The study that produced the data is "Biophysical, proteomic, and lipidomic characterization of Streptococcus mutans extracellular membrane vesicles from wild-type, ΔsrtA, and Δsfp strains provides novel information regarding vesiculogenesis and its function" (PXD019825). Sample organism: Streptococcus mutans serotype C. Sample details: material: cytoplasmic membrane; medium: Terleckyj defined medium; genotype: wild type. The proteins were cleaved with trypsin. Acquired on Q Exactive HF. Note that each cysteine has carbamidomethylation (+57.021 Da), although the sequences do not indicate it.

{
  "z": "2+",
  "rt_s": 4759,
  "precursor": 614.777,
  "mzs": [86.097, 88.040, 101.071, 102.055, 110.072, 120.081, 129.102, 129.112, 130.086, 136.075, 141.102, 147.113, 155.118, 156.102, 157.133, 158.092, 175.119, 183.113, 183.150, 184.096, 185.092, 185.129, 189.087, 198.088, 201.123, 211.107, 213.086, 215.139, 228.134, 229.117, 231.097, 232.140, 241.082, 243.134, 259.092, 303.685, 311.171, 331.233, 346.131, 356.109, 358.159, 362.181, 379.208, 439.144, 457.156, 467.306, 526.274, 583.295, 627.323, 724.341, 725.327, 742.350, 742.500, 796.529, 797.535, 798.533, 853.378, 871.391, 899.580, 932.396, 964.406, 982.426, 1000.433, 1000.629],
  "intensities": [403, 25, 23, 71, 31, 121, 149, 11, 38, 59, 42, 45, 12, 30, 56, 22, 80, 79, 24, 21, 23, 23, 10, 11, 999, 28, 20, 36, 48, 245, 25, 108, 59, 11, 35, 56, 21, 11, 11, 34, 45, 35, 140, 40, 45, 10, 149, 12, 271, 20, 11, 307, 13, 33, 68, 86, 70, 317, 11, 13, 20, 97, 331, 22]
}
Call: DLEEDTFFGR
Probability: 99%
Explained intensity: 76%
Backbone bonds with an ion: 8 of 9
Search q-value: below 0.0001
Protein: Acetolactate synthase AlsS (alsS, A0AAX1K318)
Protein positions: 248-257
Organism: Streptococcus mutans
Measured neutral mass: 1227.539 Da
Peak assignments: [(175.119, "y1 +R"), (232.140, "y2 +G"), (379.208, "y3 +F"), (526.274, "y4 +F"), (627.323, "y5 +T"), (742.350, "y6 +D"), (871.391, "y7 +E"), (1000.433, "y8 +E"), (229.117, "b2 +DL"), (358.159, "b3 +E"), (158.092, "y1-NH3"), (362.181, "y3-NH3"), (724.341, "y6-H2O"), (725.327, "y6-NH3"), (853.378, "y7-H2O"), (982.426, "y8-H2O"), (211.107, "b2-H2O"), (88.040, "a1"), (201.123, "a2"), (215.139, "internal LE-CO"), (231.097, "internal EE-CO"), (241.082, "internal EE-H2O"), (243.134, "internal LE"), (259.092, "internal EE"), (86.097, "imm(L/I)"), (102.055, "imm(E)"), (120.081, "imm(F)"), (129.112, "imm(R)")]